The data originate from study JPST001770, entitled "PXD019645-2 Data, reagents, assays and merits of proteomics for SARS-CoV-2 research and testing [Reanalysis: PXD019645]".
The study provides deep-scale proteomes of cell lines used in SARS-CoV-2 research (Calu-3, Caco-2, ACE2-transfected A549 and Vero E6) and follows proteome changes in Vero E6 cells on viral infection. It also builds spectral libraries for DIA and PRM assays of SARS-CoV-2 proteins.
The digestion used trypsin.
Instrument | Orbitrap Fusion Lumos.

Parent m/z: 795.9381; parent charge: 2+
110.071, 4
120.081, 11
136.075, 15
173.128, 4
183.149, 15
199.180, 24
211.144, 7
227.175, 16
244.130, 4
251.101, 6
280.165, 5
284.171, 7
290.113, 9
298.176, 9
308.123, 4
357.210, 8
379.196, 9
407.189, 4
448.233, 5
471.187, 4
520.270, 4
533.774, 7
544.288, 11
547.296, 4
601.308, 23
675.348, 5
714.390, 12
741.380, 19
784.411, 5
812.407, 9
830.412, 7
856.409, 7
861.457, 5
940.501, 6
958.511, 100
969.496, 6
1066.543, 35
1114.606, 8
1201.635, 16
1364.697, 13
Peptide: LLYSGVPFLGPYHK (near certain, 99%)
Error: +0.7 ppm; Matched intensity: 63%; Bond coverage: 9 of 13; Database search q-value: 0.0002; Measured neutral mass: 1589.862 Da; Residues the ladder does not order: G5-V6, P11-Y12, H13-K14
What each peak is:
110.071, 4 immonium H
120.081, 11 immonium F
136.075, 15 immonium Y
173.128, 4 unknown
183.149, 15 unknown
199.180, 24 a2
211.144, 7 unknown
227.175, 16 b2
244.130, 4 int(SGV)
251.101, 6 int(YS)
280.165, 5 unknown
284.171, 7 y2
290.113, 9 int(YSG-H2O)
298.176, 9 unknown
308.123, 4 int(YSG)
357.210, 8 unknown
379.196, 9 unknown
407.189, 4 int(YSGV)
448.233, 5 unknown
471.187, 4 unknown
520.270, 4 unknown
533.774, 7 unknown
544.288, 11 y4
547.296, 4 unknown
601.308, 23 y5
675.348, 5 int(PFLGPY)
714.390, 12 y6
741.380, 19 unknown
784.411, 5 unknown
812.407, 9 unknown
830.412, 7 unknown
856.409, 7 unknown
861.457, 5 y7
940.501, 6 unknown
958.511, 100 y8
969.496, 6 unknown
1066.543, 35 unknown
1114.606, 8 y10
1201.635, 16 y11
1364.697, 13 y12